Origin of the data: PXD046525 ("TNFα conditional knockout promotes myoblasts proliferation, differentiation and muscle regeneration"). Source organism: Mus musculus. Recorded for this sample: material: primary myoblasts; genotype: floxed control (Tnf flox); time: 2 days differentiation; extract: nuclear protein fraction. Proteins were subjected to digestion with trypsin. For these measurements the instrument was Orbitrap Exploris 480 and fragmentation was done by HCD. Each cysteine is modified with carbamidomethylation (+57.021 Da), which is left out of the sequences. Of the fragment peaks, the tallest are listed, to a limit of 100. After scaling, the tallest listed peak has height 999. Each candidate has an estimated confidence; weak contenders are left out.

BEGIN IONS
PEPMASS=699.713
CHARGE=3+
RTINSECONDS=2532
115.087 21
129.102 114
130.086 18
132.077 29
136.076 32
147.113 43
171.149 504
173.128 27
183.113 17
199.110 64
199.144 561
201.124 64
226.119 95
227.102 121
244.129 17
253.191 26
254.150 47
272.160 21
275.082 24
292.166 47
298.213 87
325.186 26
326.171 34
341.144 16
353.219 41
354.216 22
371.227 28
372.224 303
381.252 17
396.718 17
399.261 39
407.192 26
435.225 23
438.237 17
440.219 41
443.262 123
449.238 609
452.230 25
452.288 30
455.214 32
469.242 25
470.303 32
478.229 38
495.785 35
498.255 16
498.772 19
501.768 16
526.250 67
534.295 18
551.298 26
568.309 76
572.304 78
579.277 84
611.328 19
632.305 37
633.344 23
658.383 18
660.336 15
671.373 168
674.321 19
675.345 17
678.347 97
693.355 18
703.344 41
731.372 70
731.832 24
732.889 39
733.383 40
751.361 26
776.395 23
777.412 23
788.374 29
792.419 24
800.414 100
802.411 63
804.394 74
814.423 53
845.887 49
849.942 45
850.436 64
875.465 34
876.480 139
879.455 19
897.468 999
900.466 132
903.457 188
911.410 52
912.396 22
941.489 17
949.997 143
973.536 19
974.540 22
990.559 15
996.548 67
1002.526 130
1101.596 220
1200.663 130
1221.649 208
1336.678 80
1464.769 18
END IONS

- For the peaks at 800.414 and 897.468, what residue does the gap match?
  The distance between the peaks is 97.054, which fits the residue mass of proline (P), 97.053.

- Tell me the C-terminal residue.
  Lysine, symbol K.

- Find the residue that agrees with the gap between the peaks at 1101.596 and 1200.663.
  The spacing comes out at 99.067. That corresponds to valine (V), residue mass 99.068.

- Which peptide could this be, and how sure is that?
  * VVVTAYKDPQVPEVEAPQK 99%

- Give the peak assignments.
  - y8, 897.468
- y8 2+, 449.238
- b2, 199.144
- a2, 171.149
- y3, 372.224
- b10, 1101.596
- y11, 1221.649
- y6, 671.373
- y17 2+, 949.997
- b8, 876.480
- y16 2+, 900.466
- b11, 1200.663
- y4, 443.262
- PE internal, 227.102
- y1-H2O, 129.102
- y7, 800.414
- PQ internal, 226.119
- b3, 298.213
- y12, 1336.678
- y5, 572.304
- PEVEA internal, 526.250
- VT internal, 201.124
- y15 2+ 13C, 850.436
- y14 2+, 814.423
- VTA-H2O internal, 254.150
- YK internal, 292.166
- y15 2+, 849.942
- y1, 147.113
- y13 2+, 732.889
- b4, 399.261
- AYKD internal, 478.229
- VPE internal, 326.171
- PEVE internal, 455.214
- imm(Y), 136.076
- b5-H2O, 452.288
- VVTA internal, 371.227
- VT-CO internal, 173.128
- PQV internal, 325.186
- b10 2+, 551.298
- YKD internal, 407.192
- KDPQ internal, 469.242
- VTAY internal, 435.225
- b9 13C, 974.540
- y3-H2O, 354.216
- VTA internal, 272.160
- y8-H2O, 879.455
- b9, 973.536
- y9 2+, 498.772
- y11 2+, 611.328
- y13, 1464.769
- y1-NH3, 130.086
- KD internal, 244.129
- b4-H2O, 381.252
- y17-NH3 2+, 941.489
- VT-H2O internal, 183.113
- DPQ internal, 341.144

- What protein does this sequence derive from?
  Microtubule-associated protein (Map4, A0A0G2JFH2), residues 1022 to 1040.

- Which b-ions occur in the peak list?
  b2, b3, b4, b8, b9, b10 and b11.

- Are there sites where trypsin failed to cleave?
  1, namely after K7.